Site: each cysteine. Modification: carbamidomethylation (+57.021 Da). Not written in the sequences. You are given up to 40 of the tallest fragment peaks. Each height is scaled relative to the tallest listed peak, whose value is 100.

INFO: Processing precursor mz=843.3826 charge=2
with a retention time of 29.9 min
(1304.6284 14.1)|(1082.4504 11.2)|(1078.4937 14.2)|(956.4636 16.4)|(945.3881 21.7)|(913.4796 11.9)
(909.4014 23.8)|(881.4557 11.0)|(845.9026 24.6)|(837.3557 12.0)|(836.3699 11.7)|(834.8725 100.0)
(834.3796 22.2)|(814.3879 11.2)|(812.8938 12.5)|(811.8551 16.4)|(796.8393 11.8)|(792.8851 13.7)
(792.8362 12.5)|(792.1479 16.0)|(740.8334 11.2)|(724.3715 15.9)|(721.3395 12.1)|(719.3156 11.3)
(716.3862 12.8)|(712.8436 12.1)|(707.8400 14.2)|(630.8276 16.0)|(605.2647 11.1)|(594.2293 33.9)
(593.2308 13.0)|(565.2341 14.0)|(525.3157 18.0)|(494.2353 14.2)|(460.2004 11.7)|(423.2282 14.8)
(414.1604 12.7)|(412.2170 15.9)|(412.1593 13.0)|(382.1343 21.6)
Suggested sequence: EDHPNPAMAYANEVK
Certainty: tentative, 60%
Not ruled out: none of these - tentative, 40%
Ions assigned:
b3: 382.1343
a5: 565.2341
b5: 593.2308
y13-NH3(2+): 712.8436
y13(2+): 721.3395
prec-H2O(2+): 834.3796
prec-NH3(2+): 834.8725
b9-H2O: 945.3881
y12: 1304.6284

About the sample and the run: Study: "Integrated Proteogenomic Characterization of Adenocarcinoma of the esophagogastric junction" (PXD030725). Species sampled: Homo sapiens. Sample conditions: material: esophagogastric junction tissue. Protease: trypsin. Spectra were acquired on autoflex.